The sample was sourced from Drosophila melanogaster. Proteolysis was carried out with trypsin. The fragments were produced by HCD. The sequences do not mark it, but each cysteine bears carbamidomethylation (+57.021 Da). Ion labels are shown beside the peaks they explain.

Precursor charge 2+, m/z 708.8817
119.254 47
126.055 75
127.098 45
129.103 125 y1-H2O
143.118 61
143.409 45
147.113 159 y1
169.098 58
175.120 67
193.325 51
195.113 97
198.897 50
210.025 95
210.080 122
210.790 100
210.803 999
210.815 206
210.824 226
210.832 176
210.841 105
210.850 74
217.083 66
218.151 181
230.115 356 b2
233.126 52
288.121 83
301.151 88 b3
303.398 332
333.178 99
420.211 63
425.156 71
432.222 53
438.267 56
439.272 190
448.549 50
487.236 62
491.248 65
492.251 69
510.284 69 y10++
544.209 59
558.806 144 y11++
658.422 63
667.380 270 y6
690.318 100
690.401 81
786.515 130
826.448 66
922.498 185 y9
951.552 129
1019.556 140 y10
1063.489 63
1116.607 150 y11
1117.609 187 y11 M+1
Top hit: TQAPPPGTPPPQTK - 0.90
Elemental formula: C63H101N17O20
Monoisotopic mass: 1415.7409 Da
Mass error: +5.6 ppm
Explained intensity: 28%
Backbone bonds with an ion: 6 of 13
Protein match: NADH dehydrogenase [ubiquinone] flavoprotein 1, mitochondrial (ND-51, Q9VMI3)
Location: 31-44
Residues the ladder does not order: T1-Q2, P6-T8, P9-T13